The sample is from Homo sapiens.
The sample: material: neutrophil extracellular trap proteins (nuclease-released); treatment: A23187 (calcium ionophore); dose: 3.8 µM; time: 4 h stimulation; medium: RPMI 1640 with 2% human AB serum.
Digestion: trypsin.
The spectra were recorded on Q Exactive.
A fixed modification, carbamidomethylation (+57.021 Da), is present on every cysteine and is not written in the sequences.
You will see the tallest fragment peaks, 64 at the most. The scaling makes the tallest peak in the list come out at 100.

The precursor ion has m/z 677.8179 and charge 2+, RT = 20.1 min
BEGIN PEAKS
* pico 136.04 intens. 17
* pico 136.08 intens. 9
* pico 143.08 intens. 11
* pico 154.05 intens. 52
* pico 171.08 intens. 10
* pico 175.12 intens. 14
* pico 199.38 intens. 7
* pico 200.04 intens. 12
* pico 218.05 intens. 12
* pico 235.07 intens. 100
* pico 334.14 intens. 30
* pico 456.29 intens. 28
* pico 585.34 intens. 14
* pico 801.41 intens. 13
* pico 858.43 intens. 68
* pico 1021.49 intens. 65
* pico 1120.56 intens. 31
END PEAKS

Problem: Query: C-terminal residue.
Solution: Arginine [R].

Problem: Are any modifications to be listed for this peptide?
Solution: Yes (oxidation on M2).

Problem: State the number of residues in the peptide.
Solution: Its length is 12 residues.

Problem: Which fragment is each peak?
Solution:
136.08  imm(Y)
171.08  b_2-CH4SO
175.12  y_1
235.07  b_2
334.14  b_3
456.29  y_4
585.34  y_5
801.41  y_7
858.43  y_8
1021.49  y_9
1120.56  y_10

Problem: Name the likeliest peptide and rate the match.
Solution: SM(+15.99)VYGSEEPLAR
Confidence in the match: 0.99

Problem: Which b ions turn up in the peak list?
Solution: b2 and b3.

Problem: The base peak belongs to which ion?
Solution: The annotation at m/z 235.07 is b_2, which stands for the first 2 residues (SM), charge 1+.

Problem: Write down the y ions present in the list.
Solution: y1, y4, y5, y7, y8, y9 and y10.